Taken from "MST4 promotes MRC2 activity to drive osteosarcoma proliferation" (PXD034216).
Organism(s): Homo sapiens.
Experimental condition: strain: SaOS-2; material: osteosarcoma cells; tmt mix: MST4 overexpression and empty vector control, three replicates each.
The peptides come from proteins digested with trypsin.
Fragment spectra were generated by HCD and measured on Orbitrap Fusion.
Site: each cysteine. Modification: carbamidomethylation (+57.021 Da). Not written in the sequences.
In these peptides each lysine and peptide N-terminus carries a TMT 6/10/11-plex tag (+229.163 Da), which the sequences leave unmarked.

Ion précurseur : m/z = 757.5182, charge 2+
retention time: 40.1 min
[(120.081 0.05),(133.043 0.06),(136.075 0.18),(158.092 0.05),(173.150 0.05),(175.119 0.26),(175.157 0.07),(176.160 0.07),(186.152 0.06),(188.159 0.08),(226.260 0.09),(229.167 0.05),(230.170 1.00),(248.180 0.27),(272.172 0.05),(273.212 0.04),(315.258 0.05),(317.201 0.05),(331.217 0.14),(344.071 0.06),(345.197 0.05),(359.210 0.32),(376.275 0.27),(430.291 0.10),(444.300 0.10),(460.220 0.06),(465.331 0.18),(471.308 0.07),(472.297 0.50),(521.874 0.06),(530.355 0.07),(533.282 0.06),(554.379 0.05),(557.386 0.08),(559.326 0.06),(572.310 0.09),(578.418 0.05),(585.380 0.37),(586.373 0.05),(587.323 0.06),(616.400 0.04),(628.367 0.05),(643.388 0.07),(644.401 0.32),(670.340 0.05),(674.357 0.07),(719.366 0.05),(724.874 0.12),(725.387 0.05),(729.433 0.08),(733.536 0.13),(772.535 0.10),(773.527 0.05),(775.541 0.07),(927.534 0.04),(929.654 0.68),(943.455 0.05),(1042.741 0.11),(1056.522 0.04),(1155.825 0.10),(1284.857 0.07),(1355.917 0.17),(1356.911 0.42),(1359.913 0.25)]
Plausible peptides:
1. ELLPVKK | 95%
Modifications: only the fixed ones; Elemental formula: C63[13C]12H131N12[15N]3O16; Bonds covered: 5 of 6; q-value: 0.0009; Protein match: ATP-dependent RNA helicase A (DHX9, Q08211); Location: 386-392; Organism: Homo sapiens; Precursor neutral mass: 1513.022 Da
Interpreted peaks: 230.170 [whole tag], 331.217 [a1], 359.210 [b1], 376.275 [y1], 444.300 [a2], 465.331 [y4++], 472.297 [b2], 521.874 [y5++], 557.386 [a3], 578.418 [y6++], 585.380 [b3], 733.536 [y2], 929.654 [y4], 1042.741 [y5], 1155.825 [y6]